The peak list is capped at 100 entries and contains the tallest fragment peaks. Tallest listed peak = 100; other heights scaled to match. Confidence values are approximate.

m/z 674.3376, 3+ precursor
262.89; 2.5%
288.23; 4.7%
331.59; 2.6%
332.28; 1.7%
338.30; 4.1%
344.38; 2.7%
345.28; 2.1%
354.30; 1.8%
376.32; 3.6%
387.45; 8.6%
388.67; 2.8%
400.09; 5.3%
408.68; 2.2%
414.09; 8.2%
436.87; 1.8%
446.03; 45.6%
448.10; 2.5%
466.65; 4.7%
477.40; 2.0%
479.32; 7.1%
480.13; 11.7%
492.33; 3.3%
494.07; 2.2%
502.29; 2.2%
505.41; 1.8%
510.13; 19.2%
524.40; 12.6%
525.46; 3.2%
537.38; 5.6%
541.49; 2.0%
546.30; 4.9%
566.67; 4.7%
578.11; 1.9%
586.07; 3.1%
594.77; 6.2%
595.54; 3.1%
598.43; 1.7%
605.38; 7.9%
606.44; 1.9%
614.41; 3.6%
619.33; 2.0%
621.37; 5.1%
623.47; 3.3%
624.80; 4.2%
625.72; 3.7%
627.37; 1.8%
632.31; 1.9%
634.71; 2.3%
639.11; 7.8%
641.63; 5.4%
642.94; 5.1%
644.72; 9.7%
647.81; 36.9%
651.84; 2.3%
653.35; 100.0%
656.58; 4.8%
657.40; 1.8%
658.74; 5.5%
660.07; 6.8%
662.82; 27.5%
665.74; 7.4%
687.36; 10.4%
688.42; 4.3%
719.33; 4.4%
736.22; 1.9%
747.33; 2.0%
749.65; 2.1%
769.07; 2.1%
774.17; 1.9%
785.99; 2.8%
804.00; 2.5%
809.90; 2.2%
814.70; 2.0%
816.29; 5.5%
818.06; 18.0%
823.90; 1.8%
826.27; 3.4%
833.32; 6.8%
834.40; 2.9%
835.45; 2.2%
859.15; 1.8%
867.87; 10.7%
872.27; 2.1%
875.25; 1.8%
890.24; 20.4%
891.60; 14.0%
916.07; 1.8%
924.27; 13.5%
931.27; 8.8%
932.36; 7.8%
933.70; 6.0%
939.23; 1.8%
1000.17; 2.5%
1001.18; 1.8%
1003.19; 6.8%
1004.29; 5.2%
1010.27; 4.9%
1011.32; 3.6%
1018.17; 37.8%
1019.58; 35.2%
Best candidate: [+229.1629]-DM[+15.9949]LGGNGISDEYHVIR
Assignment confidence: very strong
Calculated monoisotopic mass: 2019.9887 Da
Bonds covered: 12 of 15
Source protein: Glutaryl-CoA dehydrogenase, mitochondrial (GCDH, Q92947)
Position in protein: 387-402
Neutral mass: 2019.991 Da
Annotation: y2 = 288.23 | y3 = 387.45 | y4 = 524.40 | y5 = 687.36 | y7 = 931.27 | y8^2+ = 510.13 | b2 = 492.33 | b3 = 605.38 | b5 = 719.33 | b6 = 833.32 | b7 = 890.24 | b7^2+ = 446.03 | b13^2+ = 818.06 | b14^2+ = 867.87 | b15^2+ = 924.27 | y4 isotope = 525.46 | b3 isotope = 606.44 | y5 isotope = 688.42 | b6 isotope = 834.40

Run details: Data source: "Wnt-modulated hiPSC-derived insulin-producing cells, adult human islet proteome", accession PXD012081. In terms of species, the sample is from Homo sapiens. Sample conditions: run type: fraction series; material: hiPSC-derived pancreatic endocrine cells and adult pancreatic islets (mixed in TMT pool); extract: basic pH reversed-phase peptide fraction. Enzymatic digestion was performed using trypsin. Recorded with CID fragmentation (instrument: Orbitrap Fusion). Fragment masses are of low resolution, good to about 0.5 m/z.